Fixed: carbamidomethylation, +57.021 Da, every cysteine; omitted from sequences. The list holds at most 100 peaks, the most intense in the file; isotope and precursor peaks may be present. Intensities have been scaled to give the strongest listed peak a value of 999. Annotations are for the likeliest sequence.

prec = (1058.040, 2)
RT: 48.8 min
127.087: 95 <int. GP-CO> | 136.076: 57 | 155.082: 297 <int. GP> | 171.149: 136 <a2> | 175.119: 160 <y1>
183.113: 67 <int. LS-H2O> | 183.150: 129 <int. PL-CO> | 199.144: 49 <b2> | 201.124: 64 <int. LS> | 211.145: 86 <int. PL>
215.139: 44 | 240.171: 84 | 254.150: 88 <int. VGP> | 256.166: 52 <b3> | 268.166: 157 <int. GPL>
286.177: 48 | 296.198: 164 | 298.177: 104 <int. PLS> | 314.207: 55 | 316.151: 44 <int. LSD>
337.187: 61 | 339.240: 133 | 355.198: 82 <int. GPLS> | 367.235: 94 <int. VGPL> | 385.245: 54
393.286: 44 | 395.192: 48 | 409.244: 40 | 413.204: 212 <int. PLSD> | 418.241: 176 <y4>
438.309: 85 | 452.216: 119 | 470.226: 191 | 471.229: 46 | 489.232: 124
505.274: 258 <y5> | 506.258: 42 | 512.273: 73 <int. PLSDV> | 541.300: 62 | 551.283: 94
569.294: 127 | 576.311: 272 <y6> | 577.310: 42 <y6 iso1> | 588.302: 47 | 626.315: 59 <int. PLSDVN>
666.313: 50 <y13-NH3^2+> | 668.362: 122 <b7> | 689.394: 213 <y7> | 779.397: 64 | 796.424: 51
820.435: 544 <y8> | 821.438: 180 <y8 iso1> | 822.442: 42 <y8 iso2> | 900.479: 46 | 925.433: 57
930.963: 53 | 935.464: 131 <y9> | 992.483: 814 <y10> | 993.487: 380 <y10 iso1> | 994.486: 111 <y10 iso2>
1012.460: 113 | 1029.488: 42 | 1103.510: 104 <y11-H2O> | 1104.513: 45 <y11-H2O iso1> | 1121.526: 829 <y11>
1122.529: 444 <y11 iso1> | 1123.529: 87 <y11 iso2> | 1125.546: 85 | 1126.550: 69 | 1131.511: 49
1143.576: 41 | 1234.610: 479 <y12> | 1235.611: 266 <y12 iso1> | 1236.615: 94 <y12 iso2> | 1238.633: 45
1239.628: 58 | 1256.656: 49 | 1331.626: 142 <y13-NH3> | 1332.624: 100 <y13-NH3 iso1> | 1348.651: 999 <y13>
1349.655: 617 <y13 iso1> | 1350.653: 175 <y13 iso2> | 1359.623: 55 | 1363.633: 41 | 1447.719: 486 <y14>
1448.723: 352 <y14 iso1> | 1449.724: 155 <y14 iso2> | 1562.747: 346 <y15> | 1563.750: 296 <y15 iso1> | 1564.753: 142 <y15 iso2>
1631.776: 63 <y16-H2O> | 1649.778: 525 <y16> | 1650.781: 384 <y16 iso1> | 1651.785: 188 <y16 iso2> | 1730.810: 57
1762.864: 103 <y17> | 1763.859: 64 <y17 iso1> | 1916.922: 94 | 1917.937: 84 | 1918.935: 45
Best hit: VVGPLSDVNLEGDMLASGSVR
ID confidence: very strong
Modified residues: none | Chemical formula: C89H151N25O32S | Explained intensity: 81% | Neutral mass: 2114.065 Da | Stretches of unproven order: G18-V20

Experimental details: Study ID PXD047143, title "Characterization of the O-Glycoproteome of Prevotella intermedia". The sample derives from Prevotella intermedia ATCC 25611 = DSM 20706. Sample details: strain: ATCC 25611. Enzyme used for proteolysis: trypsin. Spectrometer: Orbitrap Fusion Lumos.